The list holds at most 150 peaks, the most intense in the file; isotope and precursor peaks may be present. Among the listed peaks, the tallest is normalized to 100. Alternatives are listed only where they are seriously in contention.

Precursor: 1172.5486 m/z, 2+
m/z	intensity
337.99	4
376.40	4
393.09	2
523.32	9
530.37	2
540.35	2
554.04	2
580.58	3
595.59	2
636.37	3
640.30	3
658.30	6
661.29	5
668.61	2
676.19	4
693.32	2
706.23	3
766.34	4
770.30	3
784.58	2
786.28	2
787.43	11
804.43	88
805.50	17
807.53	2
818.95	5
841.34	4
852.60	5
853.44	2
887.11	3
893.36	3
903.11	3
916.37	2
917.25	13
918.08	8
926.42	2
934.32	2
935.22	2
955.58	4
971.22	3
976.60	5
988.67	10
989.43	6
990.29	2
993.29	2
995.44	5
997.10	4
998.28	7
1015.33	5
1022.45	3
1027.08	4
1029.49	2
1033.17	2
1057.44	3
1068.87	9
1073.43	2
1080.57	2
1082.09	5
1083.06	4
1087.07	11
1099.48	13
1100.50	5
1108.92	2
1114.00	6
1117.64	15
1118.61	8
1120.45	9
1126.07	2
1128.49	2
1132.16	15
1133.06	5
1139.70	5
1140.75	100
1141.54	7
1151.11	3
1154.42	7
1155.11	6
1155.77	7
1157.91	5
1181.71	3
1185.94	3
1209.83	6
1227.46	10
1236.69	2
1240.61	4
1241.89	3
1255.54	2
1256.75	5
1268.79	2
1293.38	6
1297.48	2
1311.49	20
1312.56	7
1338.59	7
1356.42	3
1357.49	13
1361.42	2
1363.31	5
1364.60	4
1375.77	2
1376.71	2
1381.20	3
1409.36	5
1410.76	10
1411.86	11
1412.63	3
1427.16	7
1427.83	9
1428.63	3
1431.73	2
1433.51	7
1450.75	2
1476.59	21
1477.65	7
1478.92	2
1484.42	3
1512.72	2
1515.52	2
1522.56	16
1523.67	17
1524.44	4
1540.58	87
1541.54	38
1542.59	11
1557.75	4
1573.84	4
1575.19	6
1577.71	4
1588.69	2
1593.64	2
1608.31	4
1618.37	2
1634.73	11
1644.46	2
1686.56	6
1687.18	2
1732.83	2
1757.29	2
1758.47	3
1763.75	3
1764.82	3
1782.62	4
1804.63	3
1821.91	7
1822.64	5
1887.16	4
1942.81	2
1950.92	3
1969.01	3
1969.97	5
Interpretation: KGDTFSC[Trioxidation]M[Oxidation]VGHEALPLAFTQK, probability 0.55
Observed mass: 2343.083 Da
Ion assignments:
804.43	y7
1540.58	b14
1541.54	b14+i
1311.49	y12
805.50	y7+i
1523.67	b14-NH3
1522.56	b14-H2O
1117.64	y10
917.25	b8-NH3
787.43	b7 or y7-NH3
1227.46	b11
988.67	y9
1410.76	y13
1427.83	b13
523.32	y4
1118.61	y10+i
918.08	b8-NH3+i
1338.59	b12-H2O
1821.91	b17
1312.56	y12+i
1015.33	b9-H2O
1557.75	y14
1356.42	b12
1969.01	b18
1950.92	b18-H2O
770.30	b7-NH3
636.37	b6
1073.43	b10-NH3
934.32	b8
916.37	b8-H2O
1236.69	y11-H2O

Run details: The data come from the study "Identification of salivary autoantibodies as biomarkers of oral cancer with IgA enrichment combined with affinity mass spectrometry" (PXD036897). Origin (species): Homo sapiens. Experimental condition: run type: fraction series; strain: OECM-1 and SCC4 cell lysate (mixed); material: antigens immunoprecipitated with salivary IgA; treatment: pull-down with pooled salivary IgA (peptide M beads); extract: SDS-PAGE in-gel tryptic digest; fraction: gel slice 06. The digestion used trypsin. The mass spectrometer used was LTQ Orbitrap XL, with CID as the fragmentation method. MS2 resolution: low (0.5 m/z tolerance).